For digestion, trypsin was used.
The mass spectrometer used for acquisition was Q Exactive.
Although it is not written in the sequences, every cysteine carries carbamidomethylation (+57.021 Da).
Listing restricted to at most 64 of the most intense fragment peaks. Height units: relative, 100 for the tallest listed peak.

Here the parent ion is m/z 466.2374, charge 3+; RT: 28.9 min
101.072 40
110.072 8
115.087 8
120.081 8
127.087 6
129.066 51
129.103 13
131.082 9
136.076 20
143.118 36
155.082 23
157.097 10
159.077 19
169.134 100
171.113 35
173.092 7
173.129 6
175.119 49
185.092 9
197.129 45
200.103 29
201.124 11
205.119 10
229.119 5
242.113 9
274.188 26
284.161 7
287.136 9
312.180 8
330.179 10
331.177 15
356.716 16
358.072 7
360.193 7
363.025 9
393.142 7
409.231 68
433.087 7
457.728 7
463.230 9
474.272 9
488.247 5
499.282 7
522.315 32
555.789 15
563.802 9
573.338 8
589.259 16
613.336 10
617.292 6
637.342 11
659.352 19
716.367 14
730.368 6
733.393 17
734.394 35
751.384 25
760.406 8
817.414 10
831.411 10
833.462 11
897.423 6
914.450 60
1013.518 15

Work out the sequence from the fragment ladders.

Precursor m/z 466.2374 at 3+ works out to 1395.690 Da neutral mass.

y ions, from the C-terminus, starting at water plus a proton (19.018):
y1 175.119: +156.101 = R
y2 312.180: +137.061 = H
y3 409.231: +97.051 = P
y4 522.315: +113.084 = L/I
y5 637.342: +115.027 = D
y6 751.384: +114.042 = N
y7 914.450: +163.066 = Y
y8 1013.518: +99.068 = V
Remainder from the last y ion to MH+: 383.18 = a gap, not read here

With a proton (1.007) as the starting point, the b ladder from the N-terminus reads:
b? 129.066: +128.059 = tentatively Q, or A + G, order unknown
b? 200.103: +71.037 = A
b? 287.136: +87.033 = S

From b 287.136, y 1013.518 and the neutral mass: 97.05 = P

That gives [gap 128.059]ASPVYNDLPHR; these steps do not settle the rest. Each L may be isoleucine.

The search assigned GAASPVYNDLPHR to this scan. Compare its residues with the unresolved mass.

The gap of 128.059 is GA, calculated 128.059.
Its calculated mass is 1395.690 Da, and the precursor gives 1395.690.

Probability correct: 99%
Matched peaks: 169.134 [internal PV-CO] | 409.231 [y3] | 914.450 [y7] | 129.066 [b2] | 175.119 [y1] | 197.129 [internal PV] | 101.072 [a2] | 522.315 [y4] | 200.103 [b3] | 751.384 [y6] | 136.076 [Y immonium] | 159.077 [internal AS] | 589.259 [internal PVYND] | 1013.518 [y8] | 555.789 [y9²⁺] | 637.342 [y5] | 201.124 [internal DL-CO] | 205.119 [y3²⁺] | 157.097 [internal SP-CO] | 131.082 [internal AS-CO] | 185.092 [internal SP] | 463.230 [internal DLPH] | 287.136 [b4] | 110.072 [H immonium] | 312.180 [y2] | 457.728 [y7²⁺] | 284.161 [internal SPV] | 360.193 [internal PVY] | 393.142 [internal YND] | 897.423 [y7-NH3] | 229.119 [internal DL]